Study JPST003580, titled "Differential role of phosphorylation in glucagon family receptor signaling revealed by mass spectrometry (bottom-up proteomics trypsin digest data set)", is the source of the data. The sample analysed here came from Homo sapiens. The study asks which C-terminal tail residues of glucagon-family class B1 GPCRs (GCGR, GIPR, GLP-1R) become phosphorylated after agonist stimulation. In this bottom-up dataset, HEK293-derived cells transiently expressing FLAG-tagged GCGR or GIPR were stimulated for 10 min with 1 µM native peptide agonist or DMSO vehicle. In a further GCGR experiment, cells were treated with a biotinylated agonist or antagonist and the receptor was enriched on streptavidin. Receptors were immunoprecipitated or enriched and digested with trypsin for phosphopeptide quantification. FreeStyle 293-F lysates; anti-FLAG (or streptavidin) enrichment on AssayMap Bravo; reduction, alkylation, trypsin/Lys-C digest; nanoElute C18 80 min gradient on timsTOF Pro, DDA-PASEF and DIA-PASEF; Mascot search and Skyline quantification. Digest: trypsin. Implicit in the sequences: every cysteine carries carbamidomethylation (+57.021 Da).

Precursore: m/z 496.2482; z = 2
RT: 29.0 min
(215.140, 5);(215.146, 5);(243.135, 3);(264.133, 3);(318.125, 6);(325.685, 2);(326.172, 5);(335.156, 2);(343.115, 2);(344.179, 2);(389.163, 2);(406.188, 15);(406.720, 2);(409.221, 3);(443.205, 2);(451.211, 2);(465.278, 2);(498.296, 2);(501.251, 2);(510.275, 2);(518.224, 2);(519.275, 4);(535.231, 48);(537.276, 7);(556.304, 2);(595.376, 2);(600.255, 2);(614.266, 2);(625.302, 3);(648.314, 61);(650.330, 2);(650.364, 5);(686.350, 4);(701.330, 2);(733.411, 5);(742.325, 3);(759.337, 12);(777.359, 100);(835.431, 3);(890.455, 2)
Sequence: TLEIEACR, probability 99%
Mods: only the fixed ones | Formula: C40H70N12O15S | Calculated monoisotopic mass: 990.4804 Da | Precursor mass error: +1.4 ppm | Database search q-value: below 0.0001 | Source protein: Neurofilament light polypeptide (NEFL, P07196) | Organism: Homo sapiens | Neutral mass: 990.482 Da
What each peak is:
b2 215.140
internal LE 243.135
y2-NH3 318.125
b3-H2O 326.172
y2 335.156
b3 344.179
y3-NH3 389.163
y3 406.188
y4 535.231
y5 648.314
y6 777.359